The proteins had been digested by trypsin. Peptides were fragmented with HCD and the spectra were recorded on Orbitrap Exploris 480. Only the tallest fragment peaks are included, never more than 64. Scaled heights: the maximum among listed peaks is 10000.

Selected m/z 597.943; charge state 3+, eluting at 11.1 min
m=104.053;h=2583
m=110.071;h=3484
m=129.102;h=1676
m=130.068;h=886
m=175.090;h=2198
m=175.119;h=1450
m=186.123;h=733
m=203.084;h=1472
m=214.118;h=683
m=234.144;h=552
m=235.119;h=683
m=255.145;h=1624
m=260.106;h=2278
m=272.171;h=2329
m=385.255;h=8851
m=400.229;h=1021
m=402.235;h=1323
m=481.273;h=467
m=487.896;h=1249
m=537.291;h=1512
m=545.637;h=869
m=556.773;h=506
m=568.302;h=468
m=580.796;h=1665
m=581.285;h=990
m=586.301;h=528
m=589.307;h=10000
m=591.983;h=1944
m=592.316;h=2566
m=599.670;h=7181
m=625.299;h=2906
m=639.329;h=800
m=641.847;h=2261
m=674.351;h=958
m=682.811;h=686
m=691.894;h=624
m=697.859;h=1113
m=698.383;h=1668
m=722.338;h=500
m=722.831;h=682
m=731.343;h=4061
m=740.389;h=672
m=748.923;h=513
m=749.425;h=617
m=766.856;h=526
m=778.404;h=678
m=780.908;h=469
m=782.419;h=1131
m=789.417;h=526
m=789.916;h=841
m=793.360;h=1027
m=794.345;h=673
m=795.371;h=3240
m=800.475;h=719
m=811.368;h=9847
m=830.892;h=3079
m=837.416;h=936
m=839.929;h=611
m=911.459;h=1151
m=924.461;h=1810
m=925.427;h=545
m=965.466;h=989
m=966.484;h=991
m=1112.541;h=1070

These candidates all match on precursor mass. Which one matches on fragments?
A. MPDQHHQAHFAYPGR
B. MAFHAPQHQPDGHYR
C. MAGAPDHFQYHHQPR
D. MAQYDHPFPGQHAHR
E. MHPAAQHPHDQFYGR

Choice C (MAGAPDHFQYHHQPR).

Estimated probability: 0.99
Assignments:
- 104.053: imm M
- 110.071: imm H
- 175.090: a2
- 175.119: y1
- 203.084: b2
- 255.145: y2-NH3
- 260.106: b3
- 272.171: y2
- 400.229: y3
- 537.291: y4
- 556.773: y8^2
- 625.299: y9^2
- 674.351: y5
- 682.811: y10^2
- 722.338: y11-H2O^2
- 722.831: y11-NH3^2
- 731.343: y11^2
- 766.856: y12^2
- 795.371: y13^2
- 830.892: y14^2
- 837.416: y6
- 965.466: y7
- 1112.541: y8
Probable second peptide in the scan: QRENAPDIPR, 2+, precursor 598.31. Ions: y3 385.255, y7 782.419, b7 811.368, y8 911.459